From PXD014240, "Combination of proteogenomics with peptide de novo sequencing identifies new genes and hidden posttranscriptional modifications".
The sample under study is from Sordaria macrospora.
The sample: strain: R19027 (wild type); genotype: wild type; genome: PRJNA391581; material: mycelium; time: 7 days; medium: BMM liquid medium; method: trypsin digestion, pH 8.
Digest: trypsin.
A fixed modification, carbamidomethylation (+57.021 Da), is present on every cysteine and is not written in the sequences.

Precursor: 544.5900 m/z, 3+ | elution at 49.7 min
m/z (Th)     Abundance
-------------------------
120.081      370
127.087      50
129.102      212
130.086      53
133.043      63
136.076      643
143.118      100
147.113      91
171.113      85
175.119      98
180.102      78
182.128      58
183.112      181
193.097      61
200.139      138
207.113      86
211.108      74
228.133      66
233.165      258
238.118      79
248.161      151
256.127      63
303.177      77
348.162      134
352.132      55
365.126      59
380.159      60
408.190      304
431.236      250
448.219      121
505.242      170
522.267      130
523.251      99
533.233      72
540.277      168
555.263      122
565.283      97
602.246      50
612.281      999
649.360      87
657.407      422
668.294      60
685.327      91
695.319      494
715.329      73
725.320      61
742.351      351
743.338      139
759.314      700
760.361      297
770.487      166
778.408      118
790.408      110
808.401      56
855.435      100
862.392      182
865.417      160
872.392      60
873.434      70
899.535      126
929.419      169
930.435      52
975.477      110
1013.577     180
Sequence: QVGPTGYGLM[Oxidation]GFCTK (99%)
Modifications: oxidation on M10
Molecular formula: C71H110N18O22S2
Error: -0.1 ppm
Intensity explained: 66%
Bond coverage: 10 of 14
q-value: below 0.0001
Precursor neutral mass: 1630.748 Da
Order not shown by the fragments: Q1-V2, G3-G6
Ions assigned:
120.081 → F immonium
129.102 → y1-18
130.086 → y1-17
133.043 → C(cam) immonium
136.076 → Y immonium
143.118 → int GL-28
147.113 → y1
171.113 → int GL
200.139 → a2
211.108 → b2-17
228.133 → b2
238.118 → int GPT-18
248.161 → y2
256.127 → int GPT
348.162 → y6-64^2+
352.132 → int M[Oxidation]GF
365.126 → int GFC
380.159 → y6^2+
408.190 → y3
522.267 → b6-18
523.251 → b6-17
540.277 → b6
555.263 → y4
612.281 → y5
685.327 → b7-18
695.319 → y6-64
742.351 → b8-18
743.338 → b8-17
759.314 → y6
760.361 → b8
808.401 → y7-64
855.435 → b9-18
865.417 → y8-64
872.392 → y7
929.419 → y8